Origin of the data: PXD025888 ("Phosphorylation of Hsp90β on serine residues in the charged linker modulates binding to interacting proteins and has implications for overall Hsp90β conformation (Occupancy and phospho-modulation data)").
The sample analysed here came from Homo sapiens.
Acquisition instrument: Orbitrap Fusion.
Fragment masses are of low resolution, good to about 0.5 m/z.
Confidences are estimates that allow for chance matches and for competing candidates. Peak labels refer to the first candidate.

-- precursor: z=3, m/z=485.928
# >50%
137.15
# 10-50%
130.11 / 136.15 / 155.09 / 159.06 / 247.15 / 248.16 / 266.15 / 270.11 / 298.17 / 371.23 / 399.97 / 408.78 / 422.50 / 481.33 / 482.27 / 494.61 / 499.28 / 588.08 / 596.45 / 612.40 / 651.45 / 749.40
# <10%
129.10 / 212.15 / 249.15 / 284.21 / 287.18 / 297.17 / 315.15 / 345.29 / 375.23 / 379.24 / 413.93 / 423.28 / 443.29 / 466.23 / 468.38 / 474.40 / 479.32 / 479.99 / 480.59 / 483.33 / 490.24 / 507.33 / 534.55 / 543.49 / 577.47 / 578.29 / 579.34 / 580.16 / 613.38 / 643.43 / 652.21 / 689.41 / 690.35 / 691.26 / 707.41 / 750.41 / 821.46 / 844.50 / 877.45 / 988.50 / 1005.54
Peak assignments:
ion	m/z
y(1)-H2O	137.15
y(1)	155.09
b(10)^2 or y(10)-H2O^2	651.45
immonium W	159.06
y(5)	612.40
y(3)	371.23
y(4)	499.28
b(2)-H2O	247.15
y(4)-NH3	482.27
y(6)	749.40
y(5)-NH3^2 or y(5)-H2O^2	298.17
y(2)-H2O	266.15
y(4)-H2O	481.33
y(9)^2	596.45
b(4)	579.34
y(6) isotope	750.41
b(5)-NH3	690.35
y(6)^2	375.23
b(8)^2	543.49
b(6)	844.50
b(5)	707.41
y(5) isotope	613.38
y(7)	877.45
b(5)-H2O	689.41
y(2)	284.21
b(7)^2	479.32
y(4)-NH3 isotope	483.33
y(8)-NH3	988.50
y(8)	1005.54
Best hit: K(+8)QWQQHIQSEK(+8) (99%)
Mods: a heavy SILAC label on K1 and a heavy SILAC label on K11 | Elemental formula: C51[13C]12H98N16[15N]4O19 | Share of listed intensity explained: 59% | Bonds covered: 9 of 10 | Source protein: Zinc finger CCCH domain-containing protein 7B (ZC3H7B, Q9UGR2) | Observed mass: 1454.762 Da | Order taken from the database: K1-Q2